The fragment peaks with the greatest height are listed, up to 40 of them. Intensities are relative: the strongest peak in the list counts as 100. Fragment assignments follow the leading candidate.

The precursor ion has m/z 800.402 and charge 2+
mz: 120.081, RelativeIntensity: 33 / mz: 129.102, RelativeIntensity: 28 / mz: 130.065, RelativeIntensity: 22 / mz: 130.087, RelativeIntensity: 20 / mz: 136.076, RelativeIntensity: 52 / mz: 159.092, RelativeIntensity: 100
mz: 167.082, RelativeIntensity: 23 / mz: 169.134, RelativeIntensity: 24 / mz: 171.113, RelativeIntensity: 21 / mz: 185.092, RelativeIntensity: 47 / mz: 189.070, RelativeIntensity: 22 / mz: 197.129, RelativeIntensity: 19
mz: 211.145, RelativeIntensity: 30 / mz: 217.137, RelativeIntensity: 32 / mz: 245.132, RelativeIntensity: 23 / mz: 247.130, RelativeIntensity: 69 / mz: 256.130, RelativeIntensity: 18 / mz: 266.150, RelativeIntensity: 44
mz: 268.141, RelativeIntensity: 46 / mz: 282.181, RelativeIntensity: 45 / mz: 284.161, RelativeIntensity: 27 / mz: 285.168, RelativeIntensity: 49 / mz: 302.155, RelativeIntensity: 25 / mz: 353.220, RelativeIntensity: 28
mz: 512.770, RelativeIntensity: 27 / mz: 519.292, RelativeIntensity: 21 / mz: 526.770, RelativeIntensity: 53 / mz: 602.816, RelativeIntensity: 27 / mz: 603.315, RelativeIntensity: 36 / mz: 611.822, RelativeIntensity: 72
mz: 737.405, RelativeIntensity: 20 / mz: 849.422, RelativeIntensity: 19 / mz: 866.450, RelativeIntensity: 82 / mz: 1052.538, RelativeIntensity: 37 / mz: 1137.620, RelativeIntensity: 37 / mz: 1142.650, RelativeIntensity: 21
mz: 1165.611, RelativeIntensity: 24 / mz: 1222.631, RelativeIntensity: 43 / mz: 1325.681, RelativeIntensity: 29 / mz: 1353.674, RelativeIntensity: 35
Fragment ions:
247.130 → y_2+ +ID
285.168 → b_2+ +QR
737.405 → b_7+
866.450 → b_8+ +E
1052.538 → b_9+ +W
526.770 → b_9++
1165.611 → b_10+ +I
1222.631 → b_11+ +G
611.822 → b_11++
1353.674 → b_12+ +M
268.141 → b_2-NH3+
849.422 → b_8-NH3+
602.816 → b_11-H2O++
603.315 → b_11-NH3++
1137.620 → a_10+
1325.681 → a_12+
171.113 → int GL
189.070 → int GM
217.137 → int MI-CO
245.132 → int MI
302.155 → int IGM
159.092 → Imm-W
Likeliest peptide: QRPGQGLEWIGMID (medium, 75%); else QRPGQGLEWIGMLD (very low, 25%)
Leucine and isoleucine cannot be told apart here.
Precursor neutral mass: 1598.789 Da

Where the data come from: Enzymatic digestion was performed using trypsin. Mass spectrometer: Q Exactive HF. Fragmentation method: HCD.